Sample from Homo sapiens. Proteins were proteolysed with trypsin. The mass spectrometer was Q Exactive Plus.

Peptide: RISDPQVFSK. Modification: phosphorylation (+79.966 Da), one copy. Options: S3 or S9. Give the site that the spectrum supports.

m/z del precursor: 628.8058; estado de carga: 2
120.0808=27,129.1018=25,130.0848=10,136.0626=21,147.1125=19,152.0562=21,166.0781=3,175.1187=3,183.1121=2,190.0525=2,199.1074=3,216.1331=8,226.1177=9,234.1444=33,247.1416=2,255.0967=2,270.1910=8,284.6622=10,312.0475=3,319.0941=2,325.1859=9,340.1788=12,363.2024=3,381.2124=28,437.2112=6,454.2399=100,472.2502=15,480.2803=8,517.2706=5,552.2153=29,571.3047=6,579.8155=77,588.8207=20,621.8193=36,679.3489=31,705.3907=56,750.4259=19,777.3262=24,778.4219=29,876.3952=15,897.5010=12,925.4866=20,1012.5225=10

The assignment to S3 agrees with y2+ at 234.1444, b4+ at 552.2153 and y6+ at 705.3907, while the assignment to S9 does not. The modification is located at S3, i.e. RIS[+79.9663]DPQVFSK.

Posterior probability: 99%
Peaks accounted for: [(147.1125, "y1+"), (234.1444, "y2+"), (381.2124, "y3+"), (480.2803, "y4+"), (705.3907, "y6+"), (270.1910, "b2+"), (552.2153, "b4+"), (777.3262, "b6+"), (876.3952, "b7+"), (129.1018, "y1-H2O+"), (130.0848, "y1-NH3+"), (216.1331, "y2-H2O+"), (363.2024, "y3-H2O+"), (454.2399, "b4-H3PO4+"), (679.3489, "b6-H3PO4+"), (340.1788, "b6-H3PO4++"), (778.4219, "b7-H3PO4+"), (925.4866, "b8-H3PO4+"), (1012.5225, "b9-H3PO4+"), (579.8155, "precursor-H3PO4++"), (226.1177, "int(PQ)"), (247.1416, "int(VF)"), (325.1859, "int(PQV)"), (120.0808, "immonium F")]